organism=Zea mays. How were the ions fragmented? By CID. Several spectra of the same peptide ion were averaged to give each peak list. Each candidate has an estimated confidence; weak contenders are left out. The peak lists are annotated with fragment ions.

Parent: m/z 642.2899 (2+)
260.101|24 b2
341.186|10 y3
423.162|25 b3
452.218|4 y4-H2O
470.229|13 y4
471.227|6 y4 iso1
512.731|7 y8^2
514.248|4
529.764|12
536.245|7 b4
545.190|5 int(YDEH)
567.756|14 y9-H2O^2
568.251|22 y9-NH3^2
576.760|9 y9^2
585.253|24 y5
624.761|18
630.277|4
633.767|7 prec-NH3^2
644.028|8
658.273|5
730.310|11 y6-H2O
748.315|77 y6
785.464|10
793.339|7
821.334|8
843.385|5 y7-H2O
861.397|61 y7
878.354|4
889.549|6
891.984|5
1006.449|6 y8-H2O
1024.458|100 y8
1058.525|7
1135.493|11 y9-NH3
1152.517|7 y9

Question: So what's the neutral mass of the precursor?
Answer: Mass (neutral) 1282.565 Da, computed as (m/z − 1.00728) × 2.

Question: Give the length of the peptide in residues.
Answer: Number of residues: 10.

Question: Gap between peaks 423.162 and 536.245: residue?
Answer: The gap amounts to 113.083; the matching residue is leucine or isoleucine (L/I) at residue mass 113.084.

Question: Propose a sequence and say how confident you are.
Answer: MQYLYDEHGK - near certain, 99%

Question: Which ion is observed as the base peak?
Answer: Assignment for m/z 1024.458: y8, i.e. the last 8 residues (YLYDEHGK), charge 1+.